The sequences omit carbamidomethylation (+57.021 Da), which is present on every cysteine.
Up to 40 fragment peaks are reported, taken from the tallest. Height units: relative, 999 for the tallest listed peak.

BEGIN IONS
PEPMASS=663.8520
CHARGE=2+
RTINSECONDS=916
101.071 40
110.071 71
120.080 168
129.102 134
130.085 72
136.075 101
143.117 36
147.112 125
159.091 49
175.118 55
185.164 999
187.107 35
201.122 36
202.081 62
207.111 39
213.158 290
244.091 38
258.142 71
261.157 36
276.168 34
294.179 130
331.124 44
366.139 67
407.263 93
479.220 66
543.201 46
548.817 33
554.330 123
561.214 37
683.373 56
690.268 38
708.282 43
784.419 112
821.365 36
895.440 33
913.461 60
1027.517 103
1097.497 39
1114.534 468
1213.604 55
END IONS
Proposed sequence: IVSNETEFLFK
Probability: 99%
PTMs: none
Formula: C62H95N13O19
Matched intensity: 75%
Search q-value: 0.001
From protein: Eukaryotic translation initiation factor 3 subunit M (eif3m, Q54KZ8)
Precursor neutral mass: 1325.689 Da
Order taken from the database: S3-N4
Peak annotations:
mz,ion
120.080,Imm-F
129.102,y1-H2O
130.085,y1-NH3
147.112,y1
185.164,a2
187.107,int VS
202.081,int SN
213.158,b2
244.091,int NE
261.157,int FL
276.168,y2-H2O
294.179,y2
331.124,int SNE
407.263,y3
554.330,y4
683.373,y5
784.419,y6
913.461,y7
1114.534,y9
1213.604,y10

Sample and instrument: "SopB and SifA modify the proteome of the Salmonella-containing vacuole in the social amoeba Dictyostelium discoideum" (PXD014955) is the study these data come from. Species in the dataset: Dictyostelium discoideum and Salmonella enterica subsp. enterica serovar Typhimurium str. 14028S. Sample details: fraction: gel slice 6. Peptides were produced with trypsin as the protease. MS instrument: Q Exactive | fragmentation: HCD.